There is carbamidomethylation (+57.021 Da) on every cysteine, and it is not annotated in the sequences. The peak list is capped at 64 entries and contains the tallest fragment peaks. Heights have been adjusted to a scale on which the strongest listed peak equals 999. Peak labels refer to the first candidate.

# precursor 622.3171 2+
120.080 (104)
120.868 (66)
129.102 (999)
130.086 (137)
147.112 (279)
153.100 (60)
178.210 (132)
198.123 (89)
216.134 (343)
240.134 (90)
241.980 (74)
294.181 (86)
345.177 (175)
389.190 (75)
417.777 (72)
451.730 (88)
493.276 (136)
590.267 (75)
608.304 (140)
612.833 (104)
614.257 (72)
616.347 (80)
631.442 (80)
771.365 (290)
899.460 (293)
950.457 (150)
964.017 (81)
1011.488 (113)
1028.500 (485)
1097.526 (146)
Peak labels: {"y1 +K": 147.11, "y2 +F": 294.18, "y4 +QA": 493.28, "y5 +D": 608.30, "y6 +Y": 771.37, "y7 +K": 899.46, "y8 +E": 1028.50, "b2 +SK": 216.13, "b3 +E": 345.18, "b8": 950.46, "b9 +F": 1097.53, "y1-H2O": 129.10, "y1-NH3": 130.09, "b2-H2O": 198.12, "Imm-F": 120.08}
Interpretation: SKEKYDQAFK 0.99
Modified residues: none; Chemical formula: C56H86N14O18; Precursor mass error: -3.9 ppm; Bond coverage: 7 of 9; Order taken from the database: S1-K2, Q7-A8

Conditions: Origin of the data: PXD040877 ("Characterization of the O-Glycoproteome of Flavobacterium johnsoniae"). This sample is of Flavobacterium johnsoniae UW101 origin. Conditions of this sample: strain: UW101; extract: SDS-PAGE gel bands, trypsin digest. The digestion used trypsin. The peptides were measured on Orbitrap Fusion Lumos.